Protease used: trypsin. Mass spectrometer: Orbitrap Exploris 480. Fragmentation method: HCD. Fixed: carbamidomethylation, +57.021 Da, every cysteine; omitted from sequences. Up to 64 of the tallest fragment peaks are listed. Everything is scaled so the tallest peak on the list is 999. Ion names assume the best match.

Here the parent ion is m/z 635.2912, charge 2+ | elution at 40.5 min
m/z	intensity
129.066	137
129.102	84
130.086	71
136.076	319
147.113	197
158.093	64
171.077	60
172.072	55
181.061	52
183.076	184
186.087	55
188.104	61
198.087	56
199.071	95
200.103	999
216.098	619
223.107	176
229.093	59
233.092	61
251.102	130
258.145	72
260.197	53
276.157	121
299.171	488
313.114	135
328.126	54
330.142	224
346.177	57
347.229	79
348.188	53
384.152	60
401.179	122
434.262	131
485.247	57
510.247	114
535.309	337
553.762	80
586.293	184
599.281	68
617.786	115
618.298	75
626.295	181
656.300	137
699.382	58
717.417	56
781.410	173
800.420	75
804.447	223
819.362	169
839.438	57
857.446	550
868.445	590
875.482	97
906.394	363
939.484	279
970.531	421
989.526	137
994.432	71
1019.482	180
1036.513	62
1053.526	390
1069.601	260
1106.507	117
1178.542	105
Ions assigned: 129.10 -> y1-H2O, 130.09 -> y1-NH3, 136.08 -> imm(Y), 147.11 -> y1, 223.11 -> a2, 233.09 -> b2-H2O, 251.10 -> b2, 258.15 -> y2-H2O, 276.16 -> y2, 346.18 -> b3-H2O, 401.18 -> y7-H2O 2+, 510.25 -> y9 2+, 553.76 -> y10 2+, 599.28 -> y5, 626.30 -> precursor-H2O 2+, 656.30 -> y6, 819.36 -> y7, 906.39 -> y8, 994.43 -> b9, 1019.48 -> y9, 1106.51 -> y10
Interpretation: YSLSYGHADEK, 75% / YSISYGHADEK, 25%
Observed mass: 1268.568 Da
Likely co-fragmented peptide: TNNASM[Oxidation]VTSSLK (2+, m/z 634.81): 216.10 -> b2, 260.20 -> y2, 330.14 -> b3, 347.23 -> y3, 434.26 -> y4, 535.31 -> y5, 781.41 -> y7, 868.45 -> y8, 939.48 -> y9, 1053.53 -> y10